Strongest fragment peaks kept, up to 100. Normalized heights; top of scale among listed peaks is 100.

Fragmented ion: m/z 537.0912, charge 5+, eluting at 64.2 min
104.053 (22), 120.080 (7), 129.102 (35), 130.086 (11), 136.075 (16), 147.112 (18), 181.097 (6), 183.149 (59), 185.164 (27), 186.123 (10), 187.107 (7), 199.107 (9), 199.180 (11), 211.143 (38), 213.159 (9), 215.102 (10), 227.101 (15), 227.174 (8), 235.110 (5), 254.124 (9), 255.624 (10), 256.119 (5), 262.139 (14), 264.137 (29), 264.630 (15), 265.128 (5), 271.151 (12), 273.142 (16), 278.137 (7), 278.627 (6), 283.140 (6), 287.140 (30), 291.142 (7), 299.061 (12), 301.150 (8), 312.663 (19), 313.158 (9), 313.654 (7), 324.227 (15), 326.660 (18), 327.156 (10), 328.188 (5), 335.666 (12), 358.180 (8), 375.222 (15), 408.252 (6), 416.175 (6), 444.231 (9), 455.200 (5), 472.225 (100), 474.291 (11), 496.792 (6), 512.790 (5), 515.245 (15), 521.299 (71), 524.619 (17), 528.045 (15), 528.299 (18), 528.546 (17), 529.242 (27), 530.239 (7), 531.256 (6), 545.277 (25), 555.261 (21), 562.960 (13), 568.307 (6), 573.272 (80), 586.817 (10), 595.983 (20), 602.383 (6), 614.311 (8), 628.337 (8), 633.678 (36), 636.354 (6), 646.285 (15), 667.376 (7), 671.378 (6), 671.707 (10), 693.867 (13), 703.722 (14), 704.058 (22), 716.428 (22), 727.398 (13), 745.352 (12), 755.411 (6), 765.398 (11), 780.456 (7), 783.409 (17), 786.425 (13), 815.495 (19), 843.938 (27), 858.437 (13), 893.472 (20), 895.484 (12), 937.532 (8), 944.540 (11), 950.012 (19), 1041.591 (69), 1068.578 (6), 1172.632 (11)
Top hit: NRSNTPILVDGKDVMPEVNKVLDK [high]
Modified residues: none
Share of listed intensity explained: 76%
Bonds covered: 21 of 23
Protein match: Glucose-6-phosphate isomerase (GPI, P06744)
Species: Homo sapiens
Observed mass: 2680.420 Da
Peak identities: [(104.053, "imm M"), (129.102, "y1-H2O"), (130.086, "y1-NH3"), (147.112, "y1"), (181.097, "int TP-H2O"), (183.149, "int PI-CO"), (185.164, "int LV-CO"), (186.123, "int GK"), (187.107, "int VD-CO"), (199.107, "int TP"), (199.180, "int IL-CO"), (211.143, "int PI"), (213.159, "int LV"), (215.102, "int VD"), (227.101, "int PE"), (227.174, "int IL"), (254.124, "b2-NH3"), (262.139, "y2"), (271.151, "b2"), (278.137, "b5-H2O^2+"), (278.627, "b5-NH3^2+"), (287.140, "b5^2+"), (301.150, "int DGK"), (324.227, "int PIL"), (326.660, "b6-H2O^2+"), (327.156, "b6-NH3^2+"), (328.188, "int LVD"), (335.666, "b6^2+"), (358.180, "b3"), (375.222, "y3"), (408.252, "y7^2+"), (416.175, "int DGKD"), (444.231, "a4"), (455.200, "b4-NH3"), (472.225, "b4"), (474.291, "y4"), (512.790, "y9-NH3^2+"), (521.299, "y9^2+"), (524.619, "y14^3+"), (545.277, "a5"), (555.261, "b5-H2O"), (562.960, "y15^3+"), (568.307, "int PEVNK"), (573.272, "b5"), (586.817, "y10^2+"), (595.983, "y16^3+"), (602.383, "y5"), (633.678, "y17^3+"), (636.354, "y11^2+"), (667.376, "int PEVNKV"), (671.378, "y18^3+"), (671.707, "y18^3+ M+1"), (693.867, "y12^2+"), (703.722, "y19^3+"), (704.058, "y19^3+ M+1"), (716.428, "y6"), (755.411, "a7"), (765.398, "b7-H2O"), (783.409, "b7"), (786.425, "y14^2+"), (815.495, "y7"), (843.938, "y15^2+"), (893.472, "y16^2+"), (944.540, "y8"), (950.012, "y17^2+"), (1041.591, "y9"), (1172.632, "y10")]

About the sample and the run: Taxon: Homo sapiens. The sample: extract: whole proteome; method: triplex SILAC (light/medium/heavy), basic reversed-phase fractionation, Q Exactive; silac mix: light lenalidomide 1 uM, medium lenalidomide 10 uM, heavy DMSO; fraction: 10. Proteolysis: trypsin. Fragmentation: HCD.